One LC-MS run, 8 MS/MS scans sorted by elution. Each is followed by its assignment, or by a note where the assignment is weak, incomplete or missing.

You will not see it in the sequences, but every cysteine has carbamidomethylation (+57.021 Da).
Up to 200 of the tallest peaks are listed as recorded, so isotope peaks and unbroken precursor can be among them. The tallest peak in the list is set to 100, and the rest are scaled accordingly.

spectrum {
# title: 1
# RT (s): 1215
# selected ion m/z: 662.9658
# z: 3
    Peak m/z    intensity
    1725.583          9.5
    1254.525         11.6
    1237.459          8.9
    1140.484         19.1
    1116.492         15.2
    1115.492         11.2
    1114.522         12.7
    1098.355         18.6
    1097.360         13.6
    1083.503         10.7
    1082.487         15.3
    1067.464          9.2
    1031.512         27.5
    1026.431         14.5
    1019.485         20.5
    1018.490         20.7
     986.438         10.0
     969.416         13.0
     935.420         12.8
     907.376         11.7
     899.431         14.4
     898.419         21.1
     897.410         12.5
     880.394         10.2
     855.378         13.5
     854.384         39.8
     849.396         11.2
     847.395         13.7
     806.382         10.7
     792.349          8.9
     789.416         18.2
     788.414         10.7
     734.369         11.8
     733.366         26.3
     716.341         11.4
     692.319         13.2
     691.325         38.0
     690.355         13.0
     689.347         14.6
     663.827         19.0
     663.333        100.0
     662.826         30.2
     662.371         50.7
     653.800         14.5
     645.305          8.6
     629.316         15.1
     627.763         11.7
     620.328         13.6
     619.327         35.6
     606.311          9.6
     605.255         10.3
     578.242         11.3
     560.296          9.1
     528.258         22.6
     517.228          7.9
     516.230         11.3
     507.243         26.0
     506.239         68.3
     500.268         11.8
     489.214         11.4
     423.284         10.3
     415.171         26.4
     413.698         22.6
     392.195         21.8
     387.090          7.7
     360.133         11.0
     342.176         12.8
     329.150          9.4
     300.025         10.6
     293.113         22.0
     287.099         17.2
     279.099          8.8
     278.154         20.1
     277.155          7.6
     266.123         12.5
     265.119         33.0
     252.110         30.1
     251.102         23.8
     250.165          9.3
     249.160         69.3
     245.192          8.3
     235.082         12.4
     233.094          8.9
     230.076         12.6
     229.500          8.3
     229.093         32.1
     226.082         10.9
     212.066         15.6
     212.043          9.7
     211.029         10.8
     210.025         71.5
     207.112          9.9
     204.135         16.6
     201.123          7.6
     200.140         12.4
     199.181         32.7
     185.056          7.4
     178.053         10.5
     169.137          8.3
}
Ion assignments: 278.154 -> y2, 392.195 -> y3, 506.239 -> y4, 619.327 -> y5, 733.366 -> y6, 847.395 -> y7, 1018.490 -> y9, 277.155 -> b2, 528.258 -> b4, 691.325 -> b5, 854.384 -> b6, 969.416 -> b7, 1026.431 -> b8, 1140.484 -> b9, 1254.525 -> b10, 627.763 -> b10^2+, 489.214 -> y4-NH3, 716.341 -> y6-NH3, 1116.492 -> y10-NH3, 249.160 -> a2, 287.099 -> internal-N(+0.98)GN, 342.176 -> internal-NNI, 360.133 -> internal-NNM, 415.171 -> internal-NHY, 250.165 -> a2 iso1, 507.243 -> y4 iso1, 620.328 -> y5 iso1, 734.369 -> y6 iso1, 1019.485 -> y9 iso1
Matches: {"YINHYYN(+0.98)GNNNINNMK": "98%"}
Residues whose order the peaks leave open: Y1-I2, N3-H4, M15-K16

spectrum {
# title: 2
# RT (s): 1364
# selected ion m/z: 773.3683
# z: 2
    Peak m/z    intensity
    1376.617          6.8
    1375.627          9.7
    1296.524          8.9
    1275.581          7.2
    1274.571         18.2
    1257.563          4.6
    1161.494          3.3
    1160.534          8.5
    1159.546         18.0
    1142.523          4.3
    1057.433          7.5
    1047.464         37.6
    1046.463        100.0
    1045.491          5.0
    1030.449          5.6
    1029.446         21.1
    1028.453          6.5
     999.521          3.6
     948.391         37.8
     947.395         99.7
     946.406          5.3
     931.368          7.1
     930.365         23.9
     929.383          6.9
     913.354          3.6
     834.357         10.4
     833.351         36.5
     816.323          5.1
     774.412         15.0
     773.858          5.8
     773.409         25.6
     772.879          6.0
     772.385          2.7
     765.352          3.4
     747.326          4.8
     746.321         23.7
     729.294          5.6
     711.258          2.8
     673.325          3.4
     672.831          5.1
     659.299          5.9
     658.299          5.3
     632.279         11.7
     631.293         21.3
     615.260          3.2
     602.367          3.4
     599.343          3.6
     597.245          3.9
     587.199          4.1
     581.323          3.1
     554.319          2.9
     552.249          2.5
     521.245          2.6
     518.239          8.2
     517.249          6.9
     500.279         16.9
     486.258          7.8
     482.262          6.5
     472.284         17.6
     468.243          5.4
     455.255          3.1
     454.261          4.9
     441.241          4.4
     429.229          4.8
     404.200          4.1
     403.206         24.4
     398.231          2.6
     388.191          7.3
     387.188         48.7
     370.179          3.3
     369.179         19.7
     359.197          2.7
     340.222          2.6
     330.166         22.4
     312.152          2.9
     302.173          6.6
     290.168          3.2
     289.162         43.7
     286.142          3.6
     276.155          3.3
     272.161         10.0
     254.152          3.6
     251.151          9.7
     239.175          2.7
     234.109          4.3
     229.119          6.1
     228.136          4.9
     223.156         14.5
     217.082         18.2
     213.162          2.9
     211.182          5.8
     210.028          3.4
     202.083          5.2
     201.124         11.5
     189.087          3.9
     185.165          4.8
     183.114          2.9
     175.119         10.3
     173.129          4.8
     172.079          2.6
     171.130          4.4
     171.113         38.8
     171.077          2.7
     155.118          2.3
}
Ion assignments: 175.119 -> y1, 289.162 -> y2, 403.206 -> y3, 517.249 -> y4, 632.279 -> y5, 746.321 -> y6, 833.351 -> y7, 947.395 -> y8, 1046.463 -> y9, 1159.546 -> y10, 1274.571 -> y11, 1375.627 -> y12, 171.113 -> b2, 272.161 -> b3, 387.188 -> b4, 599.343 -> b6, 1257.563 -> b12, 729.294 -> y6-NH3, 816.323 -> y7-NH3, 929.383 -> y8-H2O, 930.365 -> y8-NH3, 1028.453 -> y9-H2O, 1029.446 -> y9-NH3, 1142.523 -> y10-NH3, 254.152 -> b3-H2O, 369.179 -> b4-H2O, 482.262 -> b5-H2O, 185.165 -> internal-IV-CO, 189.087 -> internal-TD-CO, 201.124 -> internal-DI-CO, 202.083 -> internal-NS, 213.162 -> internal-IV, 217.082 -> internal-TD, 229.119 -> internal-DI, 330.166 -> internal-ITD, 290.168 -> y2 iso1, 370.179 -> b4-H2O iso1, 388.191 -> b4 iso1, 747.326 -> y6 iso1, 834.357 -> y7 iso1, 931.368 -> y8-NH3 iso1, 948.391 -> y8 iso1, 1030.449 -> y9-NH3 iso1, 1047.464 -> y9 iso1, 1275.581 -> y11 iso1
Matches: {"GITDIVNSNN(+0.98)NNNR": "35%", "GITDIVNSN(+0.98)NNNNR": "25%", "GITDIVNSNNN(+0.98)NNR": "25%", "GITDIVNSNNNN(+0.98)NR": "10%"}

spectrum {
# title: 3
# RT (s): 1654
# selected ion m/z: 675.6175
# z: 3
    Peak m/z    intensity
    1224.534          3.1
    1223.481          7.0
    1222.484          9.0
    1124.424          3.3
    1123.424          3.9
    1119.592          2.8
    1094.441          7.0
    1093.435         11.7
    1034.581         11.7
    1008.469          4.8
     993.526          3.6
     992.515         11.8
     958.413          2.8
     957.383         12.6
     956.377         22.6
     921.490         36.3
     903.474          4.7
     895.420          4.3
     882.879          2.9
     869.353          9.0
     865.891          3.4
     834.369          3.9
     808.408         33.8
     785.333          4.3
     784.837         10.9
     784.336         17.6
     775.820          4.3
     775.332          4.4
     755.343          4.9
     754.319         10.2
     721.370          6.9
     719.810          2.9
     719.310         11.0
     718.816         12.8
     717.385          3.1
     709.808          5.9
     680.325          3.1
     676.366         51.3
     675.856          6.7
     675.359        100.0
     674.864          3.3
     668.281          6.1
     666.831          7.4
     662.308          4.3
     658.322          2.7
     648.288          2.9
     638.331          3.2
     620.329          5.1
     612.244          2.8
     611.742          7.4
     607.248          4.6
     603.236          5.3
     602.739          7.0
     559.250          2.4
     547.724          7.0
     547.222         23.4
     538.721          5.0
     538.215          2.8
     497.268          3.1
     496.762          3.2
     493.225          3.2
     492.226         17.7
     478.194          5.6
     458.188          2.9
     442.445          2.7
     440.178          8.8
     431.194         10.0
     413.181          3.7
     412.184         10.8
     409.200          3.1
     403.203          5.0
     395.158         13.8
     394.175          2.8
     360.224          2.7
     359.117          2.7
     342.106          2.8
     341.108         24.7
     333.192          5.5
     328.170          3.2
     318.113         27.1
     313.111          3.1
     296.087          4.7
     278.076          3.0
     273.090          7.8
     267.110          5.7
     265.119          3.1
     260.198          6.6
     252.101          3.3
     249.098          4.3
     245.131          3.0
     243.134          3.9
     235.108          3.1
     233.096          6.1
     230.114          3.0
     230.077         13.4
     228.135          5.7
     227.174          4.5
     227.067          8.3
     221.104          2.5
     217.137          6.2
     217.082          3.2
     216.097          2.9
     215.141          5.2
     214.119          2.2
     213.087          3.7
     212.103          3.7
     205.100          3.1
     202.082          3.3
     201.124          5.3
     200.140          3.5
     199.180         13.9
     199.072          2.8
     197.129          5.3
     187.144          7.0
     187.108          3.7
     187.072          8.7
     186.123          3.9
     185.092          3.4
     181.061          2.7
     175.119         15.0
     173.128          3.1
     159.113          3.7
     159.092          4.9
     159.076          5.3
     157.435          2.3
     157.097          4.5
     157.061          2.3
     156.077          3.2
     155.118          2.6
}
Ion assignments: 175.119 -> y1, 492.226 -> y4, 607.248 -> y5, 754.319 -> y6, 869.353 -> y7, 956.377 -> y8, 1093.435 -> y9, 547.222 -> y9^2+, 1222.484 -> y10, 611.742 -> y10^2+, 668.281 -> y11^2+, 718.816 -> y12^2+, 784.336 -> y13^2+, 359.117 -> b3, 458.188 -> b4, 709.808 -> b12^2+, 538.215 -> y9-H2O^2+, 602.739 -> y10-H2O^2+, 775.332 -> y13-H2O^2+, 775.820 -> y13-NH3^2+, 227.067 -> b2-H2O, 341.108 -> b3-H2O, 440.178 -> b4-H2O, 217.082 -> a2, 318.113 -> internal-GME, 493.225 -> y4 iso1, 547.724 -> y9^2+ iso1, 603.236 -> y10-H2O^2+ iso1, 612.244 -> y10^2+ iso1, 784.837 -> y13^2+ iso1, 785.333 -> y13^2+ iso2, 957.383 -> y8 iso1, 1094.441 -> y9 iso1, 1223.481 -> y10 iso1
Matches: {"EN(+0.98)NVMTIEHSDFDGMER": "75%", "ENN(+0.98)VMTIEHSDFDGMER": "20%"}

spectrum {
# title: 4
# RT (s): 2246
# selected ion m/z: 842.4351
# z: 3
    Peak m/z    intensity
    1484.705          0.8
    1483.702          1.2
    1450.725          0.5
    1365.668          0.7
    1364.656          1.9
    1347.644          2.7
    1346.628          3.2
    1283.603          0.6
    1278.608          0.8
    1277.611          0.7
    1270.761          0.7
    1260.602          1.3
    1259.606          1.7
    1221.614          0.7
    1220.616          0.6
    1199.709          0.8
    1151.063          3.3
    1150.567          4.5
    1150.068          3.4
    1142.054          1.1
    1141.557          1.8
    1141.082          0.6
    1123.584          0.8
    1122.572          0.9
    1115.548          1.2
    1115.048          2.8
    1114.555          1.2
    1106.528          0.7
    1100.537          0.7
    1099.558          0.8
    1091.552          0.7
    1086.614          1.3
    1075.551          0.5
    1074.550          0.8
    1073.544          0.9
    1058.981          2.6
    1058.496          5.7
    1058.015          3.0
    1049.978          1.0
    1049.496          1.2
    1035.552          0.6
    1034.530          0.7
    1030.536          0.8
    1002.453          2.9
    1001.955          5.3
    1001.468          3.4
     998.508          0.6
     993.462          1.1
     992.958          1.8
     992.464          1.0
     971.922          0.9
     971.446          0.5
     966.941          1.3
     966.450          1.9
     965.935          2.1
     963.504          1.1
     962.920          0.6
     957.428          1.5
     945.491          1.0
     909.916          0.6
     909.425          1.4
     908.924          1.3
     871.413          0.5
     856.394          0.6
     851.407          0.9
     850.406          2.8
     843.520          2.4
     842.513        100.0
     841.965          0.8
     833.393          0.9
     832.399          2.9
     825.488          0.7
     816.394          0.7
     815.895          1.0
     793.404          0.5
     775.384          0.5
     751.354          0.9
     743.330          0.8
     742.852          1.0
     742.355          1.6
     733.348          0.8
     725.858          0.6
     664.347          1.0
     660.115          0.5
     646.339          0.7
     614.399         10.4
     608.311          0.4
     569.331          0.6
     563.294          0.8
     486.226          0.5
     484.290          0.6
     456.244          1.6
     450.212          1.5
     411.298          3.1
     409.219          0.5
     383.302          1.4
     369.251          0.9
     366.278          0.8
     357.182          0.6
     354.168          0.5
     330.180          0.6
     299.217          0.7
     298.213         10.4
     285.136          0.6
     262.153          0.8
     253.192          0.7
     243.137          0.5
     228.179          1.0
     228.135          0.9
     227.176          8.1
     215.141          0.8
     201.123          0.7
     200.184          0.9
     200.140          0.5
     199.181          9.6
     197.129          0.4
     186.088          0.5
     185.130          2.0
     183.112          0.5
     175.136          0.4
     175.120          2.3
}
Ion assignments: none made
Matches: not identified

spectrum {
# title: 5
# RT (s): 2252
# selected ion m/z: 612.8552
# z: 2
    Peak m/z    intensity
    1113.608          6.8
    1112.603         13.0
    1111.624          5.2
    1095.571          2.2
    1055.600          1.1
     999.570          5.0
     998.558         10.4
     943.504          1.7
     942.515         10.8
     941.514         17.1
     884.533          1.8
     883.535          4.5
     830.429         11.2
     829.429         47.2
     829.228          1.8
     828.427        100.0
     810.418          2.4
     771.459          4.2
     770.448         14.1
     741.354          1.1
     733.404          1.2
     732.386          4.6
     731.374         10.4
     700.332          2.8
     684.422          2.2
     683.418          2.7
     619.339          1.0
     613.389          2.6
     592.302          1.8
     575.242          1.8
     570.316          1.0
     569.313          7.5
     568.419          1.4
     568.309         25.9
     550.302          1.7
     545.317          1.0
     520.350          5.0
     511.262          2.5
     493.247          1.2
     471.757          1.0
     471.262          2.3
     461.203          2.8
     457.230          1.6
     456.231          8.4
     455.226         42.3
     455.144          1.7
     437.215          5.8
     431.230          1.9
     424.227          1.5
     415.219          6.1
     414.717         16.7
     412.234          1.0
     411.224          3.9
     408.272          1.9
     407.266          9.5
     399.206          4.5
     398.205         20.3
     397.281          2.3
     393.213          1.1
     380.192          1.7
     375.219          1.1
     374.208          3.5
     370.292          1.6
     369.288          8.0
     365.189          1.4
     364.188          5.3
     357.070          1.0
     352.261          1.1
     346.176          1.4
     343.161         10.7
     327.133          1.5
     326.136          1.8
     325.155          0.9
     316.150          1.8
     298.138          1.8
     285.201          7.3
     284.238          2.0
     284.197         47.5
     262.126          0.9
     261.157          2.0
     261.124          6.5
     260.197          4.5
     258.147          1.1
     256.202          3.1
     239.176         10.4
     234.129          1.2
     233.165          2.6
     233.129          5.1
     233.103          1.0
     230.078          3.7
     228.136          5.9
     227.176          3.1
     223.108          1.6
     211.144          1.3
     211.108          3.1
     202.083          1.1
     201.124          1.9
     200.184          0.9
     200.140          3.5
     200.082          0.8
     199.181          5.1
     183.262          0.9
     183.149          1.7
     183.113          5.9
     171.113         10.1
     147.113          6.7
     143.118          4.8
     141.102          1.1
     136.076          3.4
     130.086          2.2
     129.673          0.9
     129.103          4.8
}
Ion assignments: 147.113 -> y1, 398.205 -> y4, 455.226 -> y5, 568.309 -> y6, 731.374 -> y7, 828.427 -> y8, 414.717 -> y8^2+, 941.514 -> y9, 471.262 -> y9^2+, 1111.624 -> y11, 171.113 -> b2, 284.197 -> b3, 397.281 -> b4, 129.103 -> y1-H2O, 130.086 -> y1-NH3, 380.192 -> y4-H2O, 437.215 -> y5-H2O, 550.302 -> y6-H2O, 810.418 -> y8-H2O, 143.118 -> a2, 256.202 -> a3, 369.288 -> a4, 183.149 -> internal-LP-CO, 199.181 -> internal-IL-CO, 211.144 -> internal-LP, 227.176 -> internal-IL, 233.129 -> internal-PY-CO, 261.124 -> internal-PY, 374.208 -> internal-LPY, 431.230 -> internal-PYLG, 136.076 -> imm(Y), 200.184 -> internal-IL-CO iso1, 262.126 -> internal-PY iso1, 285.201 -> b3 iso1, 370.292 -> a4 iso1, 399.206 -> y4 iso1, 415.219 -> y8^2+ iso1, 456.231 -> y5 iso1, 457.230 -> y5 iso2, 569.313 -> y6 iso1, 570.316 -> y6 iso2, 829.429 -> y8 iso1, 830.429 -> y8 iso2, 942.515 -> y9 iso1
Matches: {"LGILPYLGPD(-18.01)GK": "85%", "anything else": "15%"}
Residues whose order the peaks leave open: P9-G11

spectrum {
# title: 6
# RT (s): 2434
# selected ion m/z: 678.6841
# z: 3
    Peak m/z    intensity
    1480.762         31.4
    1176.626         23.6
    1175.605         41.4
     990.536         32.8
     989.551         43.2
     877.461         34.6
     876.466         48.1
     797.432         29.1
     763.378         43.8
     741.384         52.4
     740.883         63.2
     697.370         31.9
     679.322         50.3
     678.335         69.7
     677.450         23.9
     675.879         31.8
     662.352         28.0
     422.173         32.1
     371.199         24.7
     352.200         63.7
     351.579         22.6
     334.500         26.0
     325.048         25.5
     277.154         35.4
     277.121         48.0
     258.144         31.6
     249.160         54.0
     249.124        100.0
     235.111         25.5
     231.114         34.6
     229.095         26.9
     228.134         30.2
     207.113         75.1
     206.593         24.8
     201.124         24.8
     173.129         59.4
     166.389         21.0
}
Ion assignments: 763.378 -> y6, 876.466 -> y7, 989.551 -> y8, 1175.605 -> y10, 697.370 -> y12^2+, 1480.762 -> y13, 740.883 -> y13^2+, 797.432 -> y14^2+, 277.121 -> b2, 258.144 -> y2-H2O, 422.173 -> b3-H2O, 249.124 -> a2, 173.129 -> internal-LS-CO, 201.124 -> internal-LS, 207.113 -> internal-SF-CO, 235.111 -> internal-SF, 249.160 -> internal-YL-CO, 277.154 -> internal-YL, 741.384 -> y13^2+ iso1, 877.461 -> y7 iso1
Matches: {"EFYLSFADALLTKEEEK at M+1": "90%"}
Residues whose order the peaks leave open: E1-F2, F6-A7, D8-A9, T12-K17

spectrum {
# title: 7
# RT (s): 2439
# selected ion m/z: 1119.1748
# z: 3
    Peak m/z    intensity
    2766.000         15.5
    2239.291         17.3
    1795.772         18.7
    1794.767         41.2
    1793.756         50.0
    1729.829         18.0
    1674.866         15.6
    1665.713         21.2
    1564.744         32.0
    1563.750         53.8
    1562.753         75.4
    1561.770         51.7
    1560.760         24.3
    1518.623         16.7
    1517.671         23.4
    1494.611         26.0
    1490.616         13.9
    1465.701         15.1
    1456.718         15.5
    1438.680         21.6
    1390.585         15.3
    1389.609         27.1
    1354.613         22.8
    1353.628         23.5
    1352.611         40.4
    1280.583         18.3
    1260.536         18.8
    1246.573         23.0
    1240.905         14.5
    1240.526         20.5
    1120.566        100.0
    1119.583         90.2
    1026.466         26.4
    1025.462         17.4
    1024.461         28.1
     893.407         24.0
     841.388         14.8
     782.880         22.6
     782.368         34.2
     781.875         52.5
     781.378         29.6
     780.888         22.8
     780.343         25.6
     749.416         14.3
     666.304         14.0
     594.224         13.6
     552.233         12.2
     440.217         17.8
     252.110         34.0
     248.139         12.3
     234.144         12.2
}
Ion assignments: 666.304 -> y5, 893.407 -> y7, 1024.461 -> y8, 1352.611 -> y11, 1465.701 -> y12, 1562.753 -> y13, 781.875 -> y13^2+, 780.343 -> b7, 1260.536 -> b11, 1389.609 -> b12, 1517.671 -> b13, 1793.756 -> b15, 440.217 -> internal-PLN(+0.98)N, 1025.462 -> y8 iso1, 1563.750 -> y13 iso1, 1564.744 -> y13 iso2, 1794.767 -> b15 iso1, 1795.772 -> b15 iso2
Matches: {"FGVSYPEHLDDEQFEPLN(+0.98)NVMLNMMEQK": "45%", "FGVSYPEHLDDEQFEPLNN(+0.98)VMLNMMEQK": "40%"}

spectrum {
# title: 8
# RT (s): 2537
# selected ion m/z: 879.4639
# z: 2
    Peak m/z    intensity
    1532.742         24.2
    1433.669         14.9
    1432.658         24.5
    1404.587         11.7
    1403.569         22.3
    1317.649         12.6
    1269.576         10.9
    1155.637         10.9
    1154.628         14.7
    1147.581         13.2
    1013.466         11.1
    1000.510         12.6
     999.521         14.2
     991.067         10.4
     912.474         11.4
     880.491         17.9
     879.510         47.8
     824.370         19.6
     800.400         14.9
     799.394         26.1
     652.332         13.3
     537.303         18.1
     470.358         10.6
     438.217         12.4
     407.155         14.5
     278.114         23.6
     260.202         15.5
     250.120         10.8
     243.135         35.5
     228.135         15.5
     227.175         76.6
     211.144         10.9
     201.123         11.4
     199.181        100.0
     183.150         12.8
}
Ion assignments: 537.303 -> y4, 652.332 -> y5, 799.394 -> y6, 912.474 -> y7, 999.521 -> y8, 1317.649 -> y11, 1432.658 -> y12, 227.175 -> b2, 199.181 -> a2, 201.123 -> internal-SI, 228.135 -> internal-NL, 250.120 -> internal-YN-CO, 278.114 -> internal-YN, 800.400 -> y6 iso1, 1433.669 -> y12 iso1
Matches: {"LLVN(+0.98)GFNSIFDYNLK": "90%"}
Residues whose order the peaks leave open: G5-N7, Y12-K15

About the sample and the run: The study characterises S-adenosylmethionine synthetase (PfSAMS) of Plasmodium falciparum with a conditional knockdown and proximity-dependent biotin identification (BioID). Parasite lines expressing PfSAMS fused to GFP-BirA were biotin-labelled, and biotinylated proteins from schizonts or gametocytes were enriched on streptavidin and compared with controls to define the PfSAMS interaction network. Recorded for this sample: organism: Plasmodium falciparum; strain: NF54; extract: streptavidin pull-down of biotinylated proteins; method: nanoLC-MS/MS Orbitrap Exploris 480 DDA positive mode. The proteins were cleaved with trypsin. Fragmentation type: HCD.